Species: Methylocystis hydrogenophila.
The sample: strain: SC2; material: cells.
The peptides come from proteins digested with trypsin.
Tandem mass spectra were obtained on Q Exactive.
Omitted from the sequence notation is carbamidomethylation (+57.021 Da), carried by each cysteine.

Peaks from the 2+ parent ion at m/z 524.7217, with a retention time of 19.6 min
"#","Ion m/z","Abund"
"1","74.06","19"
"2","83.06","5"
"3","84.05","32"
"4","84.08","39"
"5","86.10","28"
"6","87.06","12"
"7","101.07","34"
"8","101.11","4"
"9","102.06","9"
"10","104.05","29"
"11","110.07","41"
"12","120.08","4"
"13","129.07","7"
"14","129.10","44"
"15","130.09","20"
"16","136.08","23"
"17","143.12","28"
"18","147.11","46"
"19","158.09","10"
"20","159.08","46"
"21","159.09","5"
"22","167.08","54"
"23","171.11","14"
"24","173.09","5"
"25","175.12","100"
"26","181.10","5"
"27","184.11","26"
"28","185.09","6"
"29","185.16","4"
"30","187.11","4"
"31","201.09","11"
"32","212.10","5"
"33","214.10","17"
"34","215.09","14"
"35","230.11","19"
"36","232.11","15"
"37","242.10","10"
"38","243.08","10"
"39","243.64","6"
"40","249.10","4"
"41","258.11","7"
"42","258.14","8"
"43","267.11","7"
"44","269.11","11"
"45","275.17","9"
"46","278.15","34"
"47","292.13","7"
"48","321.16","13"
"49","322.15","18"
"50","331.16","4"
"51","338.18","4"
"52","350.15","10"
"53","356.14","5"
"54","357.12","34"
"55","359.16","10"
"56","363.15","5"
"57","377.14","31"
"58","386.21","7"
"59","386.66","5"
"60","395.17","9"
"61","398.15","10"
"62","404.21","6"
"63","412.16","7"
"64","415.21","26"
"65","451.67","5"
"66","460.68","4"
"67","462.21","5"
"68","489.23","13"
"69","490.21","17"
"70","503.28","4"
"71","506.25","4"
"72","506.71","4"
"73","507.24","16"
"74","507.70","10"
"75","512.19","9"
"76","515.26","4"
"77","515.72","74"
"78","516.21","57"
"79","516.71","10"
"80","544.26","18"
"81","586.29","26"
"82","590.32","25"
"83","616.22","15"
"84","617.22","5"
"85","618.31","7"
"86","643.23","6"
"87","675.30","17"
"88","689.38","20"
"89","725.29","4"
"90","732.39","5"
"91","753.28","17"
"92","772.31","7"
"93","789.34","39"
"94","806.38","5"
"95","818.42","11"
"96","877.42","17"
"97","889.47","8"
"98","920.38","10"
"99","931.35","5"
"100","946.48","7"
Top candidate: QMNMEHMK
Probability: 99%
Competing matches: none in contention
Mods: none | Error: -1.1 ppm | Intensity explained: 48% | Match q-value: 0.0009
Fragment matches:
* 84.05 = immonium E-H2O
* 84.08 = immonium K-NH3
* 87.06 = immonium N
* 101.07 = a1
* 101.11 = immonium K
* 102.06 = immonium E
* 104.05 = immonium M
* 110.07 = immonium H
* 129.10 = y1-H2O
* 130.09 = y1-NH3
* 147.11 = y1
* 232.11 = a2
* 242.10 = b2-H2O
* 243.08 = b2-NH3
* 278.15 = y2
* 356.14 = b3-H2O
* 357.12 = b3-NH3
* 377.14 = b6-H2O^2
* 386.66 = y6-NH3^2
* 395.17 = y6^2
* 398.15 = int. MEH
* 415.21 = y3
* 451.67 = b7^2
* 512.19 = int. NMEH
* 515.72 = precursor-H2O^2
* 516.21 = precursor-NH3^2
* 544.26 = y4
* 616.22 = b5-H2O
* 675.30 = y5
* 753.28 = b6-H2O
* 772.31 = y6-NH3
* 789.34 = y6
* 920.38 = y7